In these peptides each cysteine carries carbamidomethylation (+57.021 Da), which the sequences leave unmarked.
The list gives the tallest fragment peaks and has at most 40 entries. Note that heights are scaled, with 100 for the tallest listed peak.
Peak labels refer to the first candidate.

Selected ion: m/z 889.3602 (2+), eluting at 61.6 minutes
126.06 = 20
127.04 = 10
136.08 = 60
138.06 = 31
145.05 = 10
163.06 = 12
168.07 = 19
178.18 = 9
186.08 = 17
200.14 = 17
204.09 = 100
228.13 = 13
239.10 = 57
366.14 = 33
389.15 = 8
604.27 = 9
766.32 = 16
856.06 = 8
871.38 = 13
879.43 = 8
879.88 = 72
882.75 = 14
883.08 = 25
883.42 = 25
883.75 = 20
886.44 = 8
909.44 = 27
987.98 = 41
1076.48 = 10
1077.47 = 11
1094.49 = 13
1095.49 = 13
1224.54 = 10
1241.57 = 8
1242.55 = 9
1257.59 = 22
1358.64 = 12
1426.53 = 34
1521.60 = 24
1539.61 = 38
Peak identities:
m/z 239.10: y2 +YG
m/z 1426.53: b14
m/z 1539.61: b15 +L
m/z 604.27: b7-18
m/z 1521.60: b15-18
m/z 136.08: Y immonium
What it could be:
* GTGGSVYTEDNDDDLYG, 0.60
Measured neutral mass: 1776.706 Da

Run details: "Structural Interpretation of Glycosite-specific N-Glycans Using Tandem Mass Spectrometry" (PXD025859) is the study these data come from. Sample conditions: organism: Mus musculus; material: brain; treatment: sialidase. The digestion used trypsin. Note that the data were acquired on Orbitrap Fusion Lumos with HCD fragmentation.